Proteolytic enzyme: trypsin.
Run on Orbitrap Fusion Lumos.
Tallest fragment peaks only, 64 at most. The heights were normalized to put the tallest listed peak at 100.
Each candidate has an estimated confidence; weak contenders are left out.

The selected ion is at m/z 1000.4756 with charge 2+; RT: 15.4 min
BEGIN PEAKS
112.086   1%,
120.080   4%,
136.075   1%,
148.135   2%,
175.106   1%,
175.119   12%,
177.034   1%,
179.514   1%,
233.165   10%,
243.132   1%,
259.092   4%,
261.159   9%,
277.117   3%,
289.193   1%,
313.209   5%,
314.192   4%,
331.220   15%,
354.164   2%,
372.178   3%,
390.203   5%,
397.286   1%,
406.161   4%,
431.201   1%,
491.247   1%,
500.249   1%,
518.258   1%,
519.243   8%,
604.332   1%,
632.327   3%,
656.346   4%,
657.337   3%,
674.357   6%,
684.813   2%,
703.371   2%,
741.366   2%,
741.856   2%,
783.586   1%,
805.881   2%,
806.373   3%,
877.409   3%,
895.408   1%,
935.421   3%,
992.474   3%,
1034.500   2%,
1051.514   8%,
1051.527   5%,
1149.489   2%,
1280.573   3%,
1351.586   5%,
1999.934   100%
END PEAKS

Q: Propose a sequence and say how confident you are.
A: LFEELAMDVYDEVDRR (0.99)

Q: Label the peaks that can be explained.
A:
175.119: y1
331.220: y2
674.357: y5
1051.514: y8
684.813: y11 2+
805.881: y13 2+
261.159: b2
390.203: b3
519.243: b4
632.327: b5
703.371: b6
313.209: y2-H2O
314.192: y2-NH3
656.346: y5-H2O
657.337: y5-NH3
935.421: y7-NH3
1351.586: y11-NH3
233.165: a2
491.247: a4
604.332: a5
1999.934: prec
243.132: internal-EL
259.092: internal-EE
277.117: internal-FE
354.164: internal-EEL-H2O
372.178: internal-EEL
406.161: internal-FEE
500.249: internal-EVDR
112.086: Imm-R-NH3
120.080: Imm-F
136.075: Imm-Y